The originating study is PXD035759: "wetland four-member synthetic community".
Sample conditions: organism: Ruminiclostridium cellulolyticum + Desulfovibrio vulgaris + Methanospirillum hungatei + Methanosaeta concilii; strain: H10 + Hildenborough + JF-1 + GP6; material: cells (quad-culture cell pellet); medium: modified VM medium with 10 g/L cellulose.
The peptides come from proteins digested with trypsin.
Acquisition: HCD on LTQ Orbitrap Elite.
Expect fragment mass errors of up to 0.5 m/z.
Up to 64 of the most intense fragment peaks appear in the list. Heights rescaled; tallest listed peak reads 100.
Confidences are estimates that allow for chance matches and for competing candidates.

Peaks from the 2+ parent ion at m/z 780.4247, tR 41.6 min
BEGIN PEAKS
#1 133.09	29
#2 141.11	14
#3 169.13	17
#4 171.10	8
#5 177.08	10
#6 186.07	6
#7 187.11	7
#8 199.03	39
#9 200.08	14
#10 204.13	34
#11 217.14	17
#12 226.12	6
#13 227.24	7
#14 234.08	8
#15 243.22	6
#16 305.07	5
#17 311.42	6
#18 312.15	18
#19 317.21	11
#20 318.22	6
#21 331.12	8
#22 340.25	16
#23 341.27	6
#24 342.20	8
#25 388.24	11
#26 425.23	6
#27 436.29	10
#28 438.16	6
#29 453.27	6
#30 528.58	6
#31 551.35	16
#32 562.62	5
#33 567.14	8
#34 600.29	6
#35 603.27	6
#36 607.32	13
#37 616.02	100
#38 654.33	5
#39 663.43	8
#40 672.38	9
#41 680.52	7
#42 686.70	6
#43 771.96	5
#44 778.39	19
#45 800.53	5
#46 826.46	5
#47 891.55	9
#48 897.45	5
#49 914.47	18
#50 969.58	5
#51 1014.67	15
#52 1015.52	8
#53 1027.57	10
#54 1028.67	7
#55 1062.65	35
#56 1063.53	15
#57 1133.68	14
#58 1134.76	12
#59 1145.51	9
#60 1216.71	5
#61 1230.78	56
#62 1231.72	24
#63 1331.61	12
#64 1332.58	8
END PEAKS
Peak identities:
204.13 y2
317.21 y3
388.24 y4
551.35 y5
778.39 y7
891.55 y8
1062.65 y10
1133.68 y11
1230.78 y12
616.02 y12^2
672.38 y13^2
217.14 b2
186.07 y2-H2O
187.11 y2-NH3
199.03 b2-H2O
312.15 b3-H2O
1063.53 y10 13C
1134.76 y11 13C
1231.72 y12 13C
Assignment: ESIPAGNINLYAIGK, probability 99%
Calculated mass: 1558.8355 Da; Error: -0.4 ppm; Share of listed intensity explained: 54%; Cleavages seen: 10 of 14; From protein: 5'-Nucleotidase domain protein (Ccel_2519, B8I682); Organism: Ruminiclostridium cellulolyticum; Order taken from the database: E1-S2, G6-N7, N9-L10, G14-K15